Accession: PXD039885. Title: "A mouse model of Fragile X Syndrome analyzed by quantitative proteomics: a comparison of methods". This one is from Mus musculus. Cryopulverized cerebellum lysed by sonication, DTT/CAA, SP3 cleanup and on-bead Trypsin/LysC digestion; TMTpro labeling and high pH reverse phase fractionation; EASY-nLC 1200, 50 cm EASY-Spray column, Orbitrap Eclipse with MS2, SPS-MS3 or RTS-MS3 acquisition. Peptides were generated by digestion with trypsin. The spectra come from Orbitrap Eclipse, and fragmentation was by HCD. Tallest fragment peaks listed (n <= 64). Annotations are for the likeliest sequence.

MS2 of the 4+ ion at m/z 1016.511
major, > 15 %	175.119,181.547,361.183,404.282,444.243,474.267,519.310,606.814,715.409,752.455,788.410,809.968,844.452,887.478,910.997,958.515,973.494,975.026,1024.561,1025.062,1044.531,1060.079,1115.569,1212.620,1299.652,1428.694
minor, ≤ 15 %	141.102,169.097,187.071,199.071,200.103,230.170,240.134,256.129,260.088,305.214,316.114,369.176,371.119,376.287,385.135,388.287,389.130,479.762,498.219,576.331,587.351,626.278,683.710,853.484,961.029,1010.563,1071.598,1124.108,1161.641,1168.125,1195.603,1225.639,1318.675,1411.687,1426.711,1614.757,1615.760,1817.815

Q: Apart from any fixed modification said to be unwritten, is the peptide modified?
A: Yes, the following: a TMTpro tag on the N-terminus and a TMTpro tag on K9.

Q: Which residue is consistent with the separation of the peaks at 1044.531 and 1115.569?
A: The observed gap, 71.038, agrees with the residue mass of alanine (A), 71.037.

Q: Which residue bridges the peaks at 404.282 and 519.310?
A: Subtraction gives 115.028, which matches the residue mass of aspartate (D) (115.027).

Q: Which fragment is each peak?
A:
internal PA-CO: 141.102
internal PA: 169.097
y1: 175.119
internal GE: 187.071
internal AQ: 200.103
internal PAA: 240.134
internal SPA: 256.129
internal SDG: 260.088
intact tag: 305.214
internal GEE: 316.114
y3: 361.183
internal GPDV: 369.176
a1: 376.287
internal DGPD: 385.135
internal SDGE: 389.130
b1: 404.282
y4: 474.267
internal PAAEE: 498.219
b2: 519.310
b3: 576.331
y5: 587.351
y11 2+: 606.814
internal PAAEEQ: 626.278
y6: 715.409
b9 2+: 752.455
b5: 788.410
b10 2+: 809.968
y7: 844.452
b11 2+: 853.484
b6: 887.478
b12 2+: 910.997
b7: 958.515
y8: 973.494
b13 2+: 975.026
b14 2+: 1024.561
b14 2+ 13C: 1025.062
y9: 1044.531
b15 2+: 1060.079
b8: 1071.598
y10: 1115.569
b16 2+: 1124.108
y11-NH3: 1195.603
y11: 1212.620
y12: 1299.652
y13: 1428.694
y15: 1614.757
y15 13C: 1615.760

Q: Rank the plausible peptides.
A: [TMTpro]-VDGPDVALK[TMTpro]DSDQVAQSDGEESPAAEEQLLGER
Chance of being right: 99%